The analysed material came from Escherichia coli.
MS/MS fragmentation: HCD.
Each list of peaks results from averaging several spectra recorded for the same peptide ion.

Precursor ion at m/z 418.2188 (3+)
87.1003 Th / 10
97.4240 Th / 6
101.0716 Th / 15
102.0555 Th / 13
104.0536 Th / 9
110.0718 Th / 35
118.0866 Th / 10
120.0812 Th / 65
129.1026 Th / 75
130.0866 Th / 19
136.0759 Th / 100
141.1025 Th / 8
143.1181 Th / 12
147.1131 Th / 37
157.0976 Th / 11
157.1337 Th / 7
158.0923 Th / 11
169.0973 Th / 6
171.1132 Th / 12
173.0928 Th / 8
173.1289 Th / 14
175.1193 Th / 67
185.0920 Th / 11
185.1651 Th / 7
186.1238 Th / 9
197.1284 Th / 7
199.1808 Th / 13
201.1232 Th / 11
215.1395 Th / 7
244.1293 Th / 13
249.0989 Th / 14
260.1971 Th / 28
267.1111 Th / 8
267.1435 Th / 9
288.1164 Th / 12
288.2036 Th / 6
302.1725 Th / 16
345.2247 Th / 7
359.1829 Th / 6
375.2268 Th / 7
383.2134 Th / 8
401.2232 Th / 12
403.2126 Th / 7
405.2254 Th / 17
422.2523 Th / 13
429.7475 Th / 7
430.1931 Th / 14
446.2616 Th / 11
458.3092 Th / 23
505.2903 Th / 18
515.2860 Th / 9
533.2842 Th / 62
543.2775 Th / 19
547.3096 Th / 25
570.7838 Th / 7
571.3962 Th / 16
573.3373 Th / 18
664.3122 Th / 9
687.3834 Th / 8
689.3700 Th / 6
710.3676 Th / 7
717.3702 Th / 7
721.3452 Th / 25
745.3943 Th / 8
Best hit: KDGEIYTADLK (prob. 99%)
Chemical formula: C55H89N13O20 | Share of listed intensity explained: 36% | Bonds covered: 8 of 10
Peak annotations:
87.1003 Th / 10 ?
97.4240 Th / 6 ?
101.0716 Th / 15 ?
102.0555 Th / 13 immonium E
104.0536 Th / 9 ?
110.0718 Th / 35 ?
118.0866 Th / 10 ?
120.0812 Th / 65 ?
129.1026 Th / 75 y1-H2O
130.0866 Th / 19 y1-NH3
136.0759 Th / 100 immonium Y
141.1025 Th / 8 ?
143.1181 Th / 12 ?
147.1131 Th / 37 y1
157.0976 Th / 11 ?
157.1337 Th / 7 ?
158.0923 Th / 11 ?
169.0973 Th / 6 ?
171.1132 Th / 12 ?
173.0928 Th / 8 ?
173.1289 Th / 14 ?
175.1193 Th / 67 ?
185.0920 Th / 11 ?
185.1651 Th / 7 ?
186.1238 Th / 9 ?
197.1284 Th / 7 ?
199.1808 Th / 13 ?
201.1232 Th / 11 ?
215.1395 Th / 7 ?
244.1293 Th / 13 b2
249.0989 Th / 14 ?
260.1971 Th / 28 y2
267.1111 Th / 8 ?
267.1435 Th / 9 ?
288.1164 Th / 12 int(TAD)
288.2036 Th / 6 ?
302.1725 Th / 16 ?
345.2247 Th / 7 ?
359.1829 Th / 6 ?
375.2268 Th / 7 y3
383.2134 Th / 8 ?
401.2232 Th / 12 ?
403.2126 Th / 7 ?
405.2254 Th / 17 ?
422.2523 Th / 13 ?
429.7475 Th / 7 ?
430.1931 Th / 14 b4
446.2616 Th / 11 y4
458.3092 Th / 23 ?
505.2903 Th / 18 ?
515.2860 Th / 9 a5
533.2842 Th / 62 ?
543.2775 Th / 19 b5
547.3096 Th / 25 y5
570.7838 Th / 7 ?
571.3962 Th / 16 ?
573.3373 Th / 18 ?
664.3122 Th / 9 ?
687.3834 Th / 8 ?
689.3700 Th / 6 ?
710.3676 Th / 7 y6
717.3702 Th / 7 ?
721.3452 Th / 25 ?
745.3943 Th / 8 ?